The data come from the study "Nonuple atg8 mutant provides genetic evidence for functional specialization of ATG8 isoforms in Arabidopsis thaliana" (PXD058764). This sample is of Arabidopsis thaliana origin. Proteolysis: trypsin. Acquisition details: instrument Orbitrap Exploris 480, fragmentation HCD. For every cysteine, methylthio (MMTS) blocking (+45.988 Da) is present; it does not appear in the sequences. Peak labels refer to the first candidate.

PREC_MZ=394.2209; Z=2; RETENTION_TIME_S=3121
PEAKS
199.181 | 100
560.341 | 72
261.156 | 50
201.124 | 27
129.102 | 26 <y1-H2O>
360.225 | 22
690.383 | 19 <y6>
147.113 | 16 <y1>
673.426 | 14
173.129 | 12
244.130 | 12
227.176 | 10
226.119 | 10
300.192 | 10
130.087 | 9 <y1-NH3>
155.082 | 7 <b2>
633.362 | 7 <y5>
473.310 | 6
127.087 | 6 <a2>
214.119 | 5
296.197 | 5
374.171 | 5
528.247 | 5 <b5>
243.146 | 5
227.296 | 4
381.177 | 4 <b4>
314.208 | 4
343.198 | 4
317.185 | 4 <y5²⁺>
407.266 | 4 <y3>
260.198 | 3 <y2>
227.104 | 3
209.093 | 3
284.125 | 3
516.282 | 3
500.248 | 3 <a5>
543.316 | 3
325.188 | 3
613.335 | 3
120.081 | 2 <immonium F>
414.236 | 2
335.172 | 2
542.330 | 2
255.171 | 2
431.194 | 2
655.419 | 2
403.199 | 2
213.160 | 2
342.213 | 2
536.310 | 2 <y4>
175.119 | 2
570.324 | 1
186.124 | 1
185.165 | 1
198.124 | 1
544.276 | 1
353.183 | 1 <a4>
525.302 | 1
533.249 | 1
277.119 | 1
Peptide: PGPEFLK - firm
Modified residues: none
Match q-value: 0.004